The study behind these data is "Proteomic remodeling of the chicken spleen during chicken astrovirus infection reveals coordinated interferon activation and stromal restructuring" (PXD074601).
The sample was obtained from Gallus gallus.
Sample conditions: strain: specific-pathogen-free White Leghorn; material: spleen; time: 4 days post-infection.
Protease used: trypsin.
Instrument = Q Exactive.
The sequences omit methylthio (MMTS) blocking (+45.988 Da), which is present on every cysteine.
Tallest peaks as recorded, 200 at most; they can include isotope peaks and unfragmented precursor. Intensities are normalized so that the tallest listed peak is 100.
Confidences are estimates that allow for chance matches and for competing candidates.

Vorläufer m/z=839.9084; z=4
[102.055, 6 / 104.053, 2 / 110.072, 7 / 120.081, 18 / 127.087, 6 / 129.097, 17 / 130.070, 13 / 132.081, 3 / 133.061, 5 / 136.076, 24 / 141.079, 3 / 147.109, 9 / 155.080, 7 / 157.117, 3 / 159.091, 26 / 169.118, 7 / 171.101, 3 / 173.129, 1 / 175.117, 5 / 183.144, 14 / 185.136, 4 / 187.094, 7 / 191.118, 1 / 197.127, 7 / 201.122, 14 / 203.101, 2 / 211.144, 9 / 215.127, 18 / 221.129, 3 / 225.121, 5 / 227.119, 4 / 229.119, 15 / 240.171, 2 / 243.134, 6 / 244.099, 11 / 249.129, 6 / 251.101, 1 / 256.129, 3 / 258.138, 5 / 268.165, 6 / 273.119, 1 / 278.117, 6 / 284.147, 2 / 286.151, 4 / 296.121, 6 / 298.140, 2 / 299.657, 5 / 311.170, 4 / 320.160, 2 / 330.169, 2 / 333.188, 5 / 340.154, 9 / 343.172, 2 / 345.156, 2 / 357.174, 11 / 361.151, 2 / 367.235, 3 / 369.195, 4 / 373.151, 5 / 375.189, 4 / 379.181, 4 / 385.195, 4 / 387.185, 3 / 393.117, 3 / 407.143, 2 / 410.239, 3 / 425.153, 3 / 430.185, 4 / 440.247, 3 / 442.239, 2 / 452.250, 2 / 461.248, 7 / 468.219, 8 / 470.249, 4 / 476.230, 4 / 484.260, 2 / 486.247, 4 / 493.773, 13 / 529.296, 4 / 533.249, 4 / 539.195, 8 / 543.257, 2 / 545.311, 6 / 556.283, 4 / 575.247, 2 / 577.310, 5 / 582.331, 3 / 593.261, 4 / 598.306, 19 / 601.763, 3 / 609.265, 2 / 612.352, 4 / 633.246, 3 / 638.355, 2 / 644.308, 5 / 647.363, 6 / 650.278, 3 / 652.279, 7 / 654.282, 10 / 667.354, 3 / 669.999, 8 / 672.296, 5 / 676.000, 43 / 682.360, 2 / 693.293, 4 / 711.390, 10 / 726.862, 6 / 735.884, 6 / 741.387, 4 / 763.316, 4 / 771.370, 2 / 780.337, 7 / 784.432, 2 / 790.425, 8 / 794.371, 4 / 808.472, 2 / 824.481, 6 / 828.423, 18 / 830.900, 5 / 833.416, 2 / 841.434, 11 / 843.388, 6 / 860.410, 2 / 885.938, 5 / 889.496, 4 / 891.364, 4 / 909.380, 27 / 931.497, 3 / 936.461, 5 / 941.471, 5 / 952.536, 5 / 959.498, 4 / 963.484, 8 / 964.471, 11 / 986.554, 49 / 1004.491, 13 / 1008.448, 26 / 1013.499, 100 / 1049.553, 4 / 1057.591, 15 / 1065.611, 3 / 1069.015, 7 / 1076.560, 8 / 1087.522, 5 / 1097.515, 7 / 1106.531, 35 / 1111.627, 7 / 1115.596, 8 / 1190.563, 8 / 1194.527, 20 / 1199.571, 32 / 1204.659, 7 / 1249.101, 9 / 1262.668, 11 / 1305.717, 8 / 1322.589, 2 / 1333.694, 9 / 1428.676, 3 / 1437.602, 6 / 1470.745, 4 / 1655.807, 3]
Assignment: VDYNTGPIVWGEPGTN[Deamidated]GQHAFYQLIHQGTR - near certain, 99%
Modifications: deamidation on N16
Formula: C151H218N42O46
Backbone bonds with an ion: 21 of 29
Protein's organism: Gallus gallus
Precursor neutral mass: 3355.604 Da
Residues the ladder does not order: V1-T5, P7-I8, G11-E12, G17-Q18, G28-T29
Assignments:
ion	m/z
y_1	175.117
y_3	333.188
y_4	461.248
y_5	598.306
y_5^2+	299.657
y_6	711.390
y_7	824.481
y_8	952.536
y_9	1115.596
y_10	1262.668
y_11	1333.694
y_11^2+	667.354
y_12	1470.745
y_12^2+	735.884
y_14^2+	828.423
y_15^2+	885.938
y_16^2+	936.461
y_18^2+	1013.499
y_18^3+	676.000
y_20^2+	1106.531
y_21^2+	1199.571
y_22^2+	1249.101
b_5	593.261
b_6	650.278
b_8	860.410
b_13	1428.676
y_18-18^2+	1004.491
y_19-18^2+	1069.015
y_20-18^2+	1097.515
y_21-18^2+	1190.563
b_5-18	575.247
b_6-17	633.246
b_8-17	843.388
b_9-18	941.471
b_22-17^2+	1194.527
internal GP-28	127.087
internal GP	155.080
internal PI	211.144
internal TGP	256.129
internal GPI	268.165
internal NTG	273.119
internal GPIV	367.235
internal WGE	373.151
internal PIVWGE	682.360
E immonium	102.055
H immonium	110.072
F immonium	120.081
Y immonium	136.076
W immonium	159.091